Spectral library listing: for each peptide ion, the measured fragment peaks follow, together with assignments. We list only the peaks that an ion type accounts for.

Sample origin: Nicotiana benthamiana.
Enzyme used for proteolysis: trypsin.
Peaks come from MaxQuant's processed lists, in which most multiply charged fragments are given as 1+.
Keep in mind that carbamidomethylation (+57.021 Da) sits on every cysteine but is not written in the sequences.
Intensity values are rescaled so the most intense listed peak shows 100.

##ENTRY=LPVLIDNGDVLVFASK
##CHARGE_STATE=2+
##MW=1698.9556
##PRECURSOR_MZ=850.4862
peak_mz   rel. int. ion
-----------------------------
120.081   20        immonium F
129.102   18        y1-H2O
130.086   7         y1-NH3
147.113   18        y1
169.134   19        int PV-CO
183.149   25        a2
197.128   31        int PV
211.144   50        b2
234.145   29        y2
305.182   21        y3
310.213   100       b3
395.301   29        a4
423.297   59        b4
452.250   50        y4
508.385   10        a5
536.380   14        b5
551.319   15        y5
651.406   9         b6
664.403   13        y6
763.469   10        y7
935.518   16        y9
1036.571  17        b10
1049.562  30        y10
1149.647  15        b11
1164.589  97        y11
1277.673  85        y12
1390.756  64        y13
1489.823  25        y14
1586.879  47        y15
Estimated confidence: 99%

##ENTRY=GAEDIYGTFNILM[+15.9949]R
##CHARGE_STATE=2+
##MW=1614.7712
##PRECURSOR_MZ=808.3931
peak_mz   rel. int. ion
-----------------------------
101.071   10        a2
102.055   6         immonium E
120.081   7         immonium F
129.066   18        b2
136.076   15        immonium Y
175.119   8         y1
201.087   3         int AE
201.123   6         int DI-CO
227.066   4         int ED-H2O
229.118   3         int DI
245.077   17        int ED
258.108   12        b3
316.114   5         int AED
322.155   5         y2
355.125   3         b4-H2O
358.161   3         int EDI
371.240   3         y3-CH4SO
373.135   51        b4
435.239   10        y3
458.224   24        a5
468.210   4         b5-H2O
486.219   20        b5
548.322   3         y4
598.367   3         y5-CH4SO
621.288   4         a6
649.281   3         b6
662.365   10        y5
745.436   8         y6-CH4SO
846.487   8         y7-CH4SO
903.504   48        y8-CH4SO
910.482   13        y7
949.484   7         y8-H2O
967.503   73        y8
1066.568  68        y9-CH4SO
1112.552  12        y9-H2O
1130.566  100       y9
1179.654  5         y10-CH4SO
1181.543  3         b11
1243.649  8         y10
1294.677  4         y11-CH4SO
1358.678  9         y11
Estimated confidence: 99%

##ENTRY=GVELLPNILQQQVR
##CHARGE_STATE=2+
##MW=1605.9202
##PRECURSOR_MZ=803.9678
peak_mz   rel. int. ion
-----------------------------
102.055   1         immonium E
129.102   6         a2
157.097   8         b2
175.119   2         y1
199.180   2         int LL-CO
212.103   3         int PN
215.139   2         int EL-CO
227.175   2         int LL
243.134   2         int EL
286.140   19        b3
325.187   2         int LPN
371.229   3         a4
399.224   16        b4
484.313   5         a5
512.309   4         b5
530.304   3         y4
658.363   4         y5
771.448   7         y6
884.531   2         y7
998.574   3         y8
1078.599  3         y9-NH3
1095.626  100       y9
1208.712  10        y10
1321.795  2         y11
Estimated confidence: 99%